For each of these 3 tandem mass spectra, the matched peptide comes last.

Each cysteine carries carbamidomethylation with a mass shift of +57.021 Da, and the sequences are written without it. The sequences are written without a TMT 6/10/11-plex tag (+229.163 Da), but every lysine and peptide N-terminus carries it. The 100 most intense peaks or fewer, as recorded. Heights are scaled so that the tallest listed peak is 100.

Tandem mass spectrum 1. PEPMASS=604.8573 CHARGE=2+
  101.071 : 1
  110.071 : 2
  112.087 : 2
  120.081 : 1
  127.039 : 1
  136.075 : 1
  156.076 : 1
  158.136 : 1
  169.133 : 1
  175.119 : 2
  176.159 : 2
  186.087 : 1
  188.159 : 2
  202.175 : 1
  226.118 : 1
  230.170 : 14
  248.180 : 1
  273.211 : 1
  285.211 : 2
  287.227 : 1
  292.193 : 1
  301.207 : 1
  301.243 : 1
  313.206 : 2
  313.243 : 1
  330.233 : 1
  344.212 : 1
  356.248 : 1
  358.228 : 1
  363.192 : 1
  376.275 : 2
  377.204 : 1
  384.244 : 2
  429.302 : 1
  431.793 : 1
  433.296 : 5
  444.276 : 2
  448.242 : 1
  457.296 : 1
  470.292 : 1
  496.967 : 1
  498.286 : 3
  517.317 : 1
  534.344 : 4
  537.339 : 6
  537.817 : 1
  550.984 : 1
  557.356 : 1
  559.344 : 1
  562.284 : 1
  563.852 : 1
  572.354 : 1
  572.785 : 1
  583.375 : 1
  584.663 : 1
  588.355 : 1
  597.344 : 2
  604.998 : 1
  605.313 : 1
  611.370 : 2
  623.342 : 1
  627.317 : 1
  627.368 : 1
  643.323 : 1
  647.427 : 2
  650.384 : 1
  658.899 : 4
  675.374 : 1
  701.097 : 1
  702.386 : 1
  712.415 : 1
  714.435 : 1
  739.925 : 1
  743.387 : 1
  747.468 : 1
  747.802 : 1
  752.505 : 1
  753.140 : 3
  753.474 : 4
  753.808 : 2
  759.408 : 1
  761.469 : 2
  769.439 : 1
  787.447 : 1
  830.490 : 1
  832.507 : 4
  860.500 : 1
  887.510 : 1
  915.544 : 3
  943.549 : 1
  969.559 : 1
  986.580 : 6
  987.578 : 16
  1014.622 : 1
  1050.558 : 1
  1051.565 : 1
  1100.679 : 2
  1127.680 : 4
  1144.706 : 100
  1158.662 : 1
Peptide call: M(+15.99)ANLTGK
Estimated confidence: good
Close rivals: none found
Explained peaks: 230.170 is cleaved tag, 433.296 is y2, 534.344 is y3, 832.507 is y6, 498.286 is b3-CH4SO, 761.469 is y5, 647.427 is y4, 384.244 is b2-CH4SO, 611.370 is b4-CH4SO, 376.275 is y1, 377.204 is b1, 712.415 is b5-CH4SO, 675.374 is b4, 769.439 is b6-CH4SO, 517.317 is y3-NH3, 562.284 is b3, 448.242 is b2

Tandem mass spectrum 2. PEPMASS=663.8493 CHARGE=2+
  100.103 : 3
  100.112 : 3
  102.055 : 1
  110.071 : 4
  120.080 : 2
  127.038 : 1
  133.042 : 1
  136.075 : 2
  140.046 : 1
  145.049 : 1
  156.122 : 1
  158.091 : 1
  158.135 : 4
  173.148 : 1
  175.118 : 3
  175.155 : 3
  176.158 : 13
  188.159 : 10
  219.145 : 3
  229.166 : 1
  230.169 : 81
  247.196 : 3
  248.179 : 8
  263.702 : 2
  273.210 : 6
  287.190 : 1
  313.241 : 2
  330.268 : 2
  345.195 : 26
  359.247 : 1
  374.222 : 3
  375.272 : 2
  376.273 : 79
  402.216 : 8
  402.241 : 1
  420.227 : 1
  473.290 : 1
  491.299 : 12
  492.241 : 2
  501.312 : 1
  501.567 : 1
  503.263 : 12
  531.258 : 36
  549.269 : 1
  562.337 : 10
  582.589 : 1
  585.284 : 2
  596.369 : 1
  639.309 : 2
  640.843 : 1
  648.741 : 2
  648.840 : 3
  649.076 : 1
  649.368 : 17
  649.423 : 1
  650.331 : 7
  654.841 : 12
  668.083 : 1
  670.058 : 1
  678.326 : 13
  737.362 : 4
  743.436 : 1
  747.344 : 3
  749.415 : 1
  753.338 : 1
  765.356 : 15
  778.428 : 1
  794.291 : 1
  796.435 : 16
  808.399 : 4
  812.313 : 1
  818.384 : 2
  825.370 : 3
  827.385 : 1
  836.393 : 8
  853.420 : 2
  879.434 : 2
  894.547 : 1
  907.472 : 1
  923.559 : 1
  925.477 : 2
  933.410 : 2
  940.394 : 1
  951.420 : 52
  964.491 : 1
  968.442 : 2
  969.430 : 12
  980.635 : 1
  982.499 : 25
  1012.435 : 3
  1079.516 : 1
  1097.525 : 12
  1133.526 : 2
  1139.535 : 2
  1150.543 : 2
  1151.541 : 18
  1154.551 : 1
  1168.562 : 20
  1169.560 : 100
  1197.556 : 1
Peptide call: DGEFSADK
Estimated confidence: firm
Close rivals: none found
Explained peaks: 230.169 is cleaved tag, 376.273 is y1, 951.420 is b7, 531.258 is b3, 345.195 is b1, 982.499 is y7, 649.368 is y4, 796.435 is y5, 765.356 is b5, 678.326 is b4, 654.841 is prec-H2O++, 503.263 is a3, 491.299 is y2, 562.337 is y3, 402.216 is b2, 836.393 is b6, 650.331 is a4, 808.399 is a6, 737.362 is a5, 374.222 is a2, 747.344 is b5-H2O, 933.410 is b7-H2O, 925.477 is y6, 818.384 is b6-H2O, 120.080 is immonium F, 473.290 is y2-H2O, 359.247 is y1-NH3, 964.491 is y7-H2O, 102.055 is immonium E, 907.472 is y6-H2O, 778.428 is y5-H2O

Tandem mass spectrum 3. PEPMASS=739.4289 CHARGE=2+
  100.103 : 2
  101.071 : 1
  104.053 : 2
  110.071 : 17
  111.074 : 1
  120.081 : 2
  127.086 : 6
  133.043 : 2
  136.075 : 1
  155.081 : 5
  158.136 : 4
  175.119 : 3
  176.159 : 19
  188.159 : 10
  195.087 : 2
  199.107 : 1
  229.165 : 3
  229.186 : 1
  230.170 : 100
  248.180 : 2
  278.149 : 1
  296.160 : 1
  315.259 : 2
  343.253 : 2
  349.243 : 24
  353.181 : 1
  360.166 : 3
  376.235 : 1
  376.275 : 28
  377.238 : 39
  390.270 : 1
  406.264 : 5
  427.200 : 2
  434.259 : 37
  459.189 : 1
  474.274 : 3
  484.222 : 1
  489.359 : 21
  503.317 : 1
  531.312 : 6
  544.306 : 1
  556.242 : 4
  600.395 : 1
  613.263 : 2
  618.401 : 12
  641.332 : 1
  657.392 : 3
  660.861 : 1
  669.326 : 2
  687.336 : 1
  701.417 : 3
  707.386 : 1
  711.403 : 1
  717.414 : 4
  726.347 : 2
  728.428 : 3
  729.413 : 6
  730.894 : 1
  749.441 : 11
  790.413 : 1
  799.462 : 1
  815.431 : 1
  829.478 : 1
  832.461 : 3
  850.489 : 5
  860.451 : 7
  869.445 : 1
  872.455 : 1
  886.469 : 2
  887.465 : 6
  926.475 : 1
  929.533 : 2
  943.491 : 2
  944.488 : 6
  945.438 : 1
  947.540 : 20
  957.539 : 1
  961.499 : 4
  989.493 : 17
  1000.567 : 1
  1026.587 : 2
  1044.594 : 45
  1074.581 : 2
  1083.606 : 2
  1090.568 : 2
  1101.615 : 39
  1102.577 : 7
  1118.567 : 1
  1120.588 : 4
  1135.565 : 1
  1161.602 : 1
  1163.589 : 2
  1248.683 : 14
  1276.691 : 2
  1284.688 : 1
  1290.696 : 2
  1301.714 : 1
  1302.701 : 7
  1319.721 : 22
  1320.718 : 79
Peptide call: FGPPTMELK
Estimated confidence: firm
Close rivals: none found
Explained peaks: 230.170 is cleaved tag, 1044.594 is y7, 1101.615 is y8, 377.238 is b1, 434.259 is b2, 376.275 is y1, 349.243 is a1, 489.359 is y2, 947.540 is y6, 989.493 is b7, 618.401 is y3, 749.441 is y4, 1102.577 is b8, 860.451 is b6, 729.413 is b5, 531.312 is b3, 127.086 is int(GP-CO), 850.489 is y5, 155.081 is int(GP), 406.264 is a2, 961.499 is a7, 556.242 is int(PPTME), 474.274 is y6++, 832.461 is a6, 701.417 is a5, 1083.606 is y8-H2O, 120.081 is immonium F, 1074.581 is a8, 929.533 is y6-H2O, 104.053 is immonium M, 427.200 is int(PPTM), 669.326 is int(PPTMEL), 1026.587 is y7-H2O, 353.181 is int(GPPT), 600.395 is y3-H2O, 296.160 is int(PPT), 278.149 is int(PPT-H2O), 459.189 is int(PTME), 199.107 is int(PT), 503.317 is a3, 711.403 is b5-H2O

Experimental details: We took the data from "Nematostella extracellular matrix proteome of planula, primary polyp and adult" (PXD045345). This sample is of Nematostella vectensis origin. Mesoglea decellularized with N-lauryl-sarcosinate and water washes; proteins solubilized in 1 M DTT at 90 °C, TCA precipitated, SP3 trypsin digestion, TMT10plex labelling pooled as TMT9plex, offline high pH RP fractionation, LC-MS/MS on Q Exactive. Protease used: trypsin. Run on Q Exactive.